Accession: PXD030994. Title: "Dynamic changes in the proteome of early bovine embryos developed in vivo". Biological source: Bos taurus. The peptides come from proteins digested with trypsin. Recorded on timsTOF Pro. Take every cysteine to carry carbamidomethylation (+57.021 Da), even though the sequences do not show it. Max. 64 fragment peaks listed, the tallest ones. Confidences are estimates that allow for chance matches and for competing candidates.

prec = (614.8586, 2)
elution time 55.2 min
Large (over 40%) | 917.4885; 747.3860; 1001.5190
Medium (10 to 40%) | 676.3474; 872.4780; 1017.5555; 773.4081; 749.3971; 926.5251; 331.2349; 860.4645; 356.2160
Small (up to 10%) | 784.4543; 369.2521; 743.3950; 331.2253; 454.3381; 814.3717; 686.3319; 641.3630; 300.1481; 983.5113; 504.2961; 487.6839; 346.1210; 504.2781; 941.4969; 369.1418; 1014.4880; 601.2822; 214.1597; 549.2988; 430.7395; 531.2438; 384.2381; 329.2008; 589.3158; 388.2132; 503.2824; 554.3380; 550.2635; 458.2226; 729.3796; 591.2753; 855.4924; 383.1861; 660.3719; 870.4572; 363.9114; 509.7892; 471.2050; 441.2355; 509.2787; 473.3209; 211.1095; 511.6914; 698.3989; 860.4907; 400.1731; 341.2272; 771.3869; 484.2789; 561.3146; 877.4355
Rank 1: VLVGLASEELAK
Confidence: confident, 99%
Modifications: none; Calculated mass: 1227.7075 Da; Share of listed intensity explained: 35%; Backbone bonds with an ion: 6 of 11; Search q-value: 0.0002; Neutral mass: 1227.703 Da
Assigned peaks:
* 331.2349 = y3
* 346.1210 = int. SEE
* 369.2521 = b4
* 430.7395 = y8²⁺
* 589.3158 = y5
* 676.3474 = y6
* 729.3796 = y7-H2O
* 747.3860 = y7
* 860.4645 = y8
* 917.4885 = y9
Likely interfering peptide: LIEVNGVDLAGK [z=2] - b3 356.2160, y5 503.2824, y8 773.4081, y9 872.4780, y10 1001.5190